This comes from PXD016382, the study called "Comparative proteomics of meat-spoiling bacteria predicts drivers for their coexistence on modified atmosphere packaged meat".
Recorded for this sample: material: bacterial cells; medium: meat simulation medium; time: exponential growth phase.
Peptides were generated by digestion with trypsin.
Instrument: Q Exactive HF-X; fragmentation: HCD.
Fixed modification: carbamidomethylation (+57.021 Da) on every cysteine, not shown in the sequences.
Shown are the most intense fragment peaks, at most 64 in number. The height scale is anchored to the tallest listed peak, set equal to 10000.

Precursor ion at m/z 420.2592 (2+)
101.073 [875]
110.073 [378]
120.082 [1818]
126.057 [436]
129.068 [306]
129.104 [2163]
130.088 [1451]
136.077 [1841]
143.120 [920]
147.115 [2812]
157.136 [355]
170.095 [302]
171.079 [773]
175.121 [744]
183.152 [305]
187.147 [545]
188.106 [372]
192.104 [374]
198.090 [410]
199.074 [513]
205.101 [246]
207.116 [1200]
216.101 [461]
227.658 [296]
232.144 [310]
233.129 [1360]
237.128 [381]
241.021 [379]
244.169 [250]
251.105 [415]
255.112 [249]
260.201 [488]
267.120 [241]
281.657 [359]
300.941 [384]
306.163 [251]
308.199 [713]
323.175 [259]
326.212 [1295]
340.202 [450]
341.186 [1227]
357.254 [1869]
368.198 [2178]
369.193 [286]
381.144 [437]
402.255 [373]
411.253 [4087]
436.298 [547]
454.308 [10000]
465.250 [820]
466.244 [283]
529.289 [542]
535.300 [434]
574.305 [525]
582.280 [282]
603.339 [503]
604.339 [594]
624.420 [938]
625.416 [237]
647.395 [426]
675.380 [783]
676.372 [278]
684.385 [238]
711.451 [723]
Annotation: a1+ at 101.073, y1-H2O+ at 129.104, y1-NH3+ at 130.088, y1+ at 147.115, a2+ at 188.106, b2-H2O+ at 198.090, b2-NH3+ at 199.074, b2+ at 216.101, y4++ at 227.658, b3-H2O+ at 255.112, y2+ at 260.201, int LPP at 308.199, y3+ at 357.254, b4-H2O+ at 368.198, precursor-H2O++ at 411.253, y4-H2O+ at 436.298, y4+ at 454.308, b5-H2O+ at 465.250, y6+ at 624.420, b7-NH3+ at 676.372, y7+ at 711.451
Leading candidate: QSGLPPLK
Posterior probability: 0.99
Modified residues: none
Calculated monoisotopic mass: 838.4913 Da
Precursor mass error: +15.0 ppm
Intensity explained: 57%
Bond coverage: 6 of 7
Organism: Carnobacterium maltaromaticum
Neutral mass: 838.504 Da
Residues the ladder does not order: G3-L4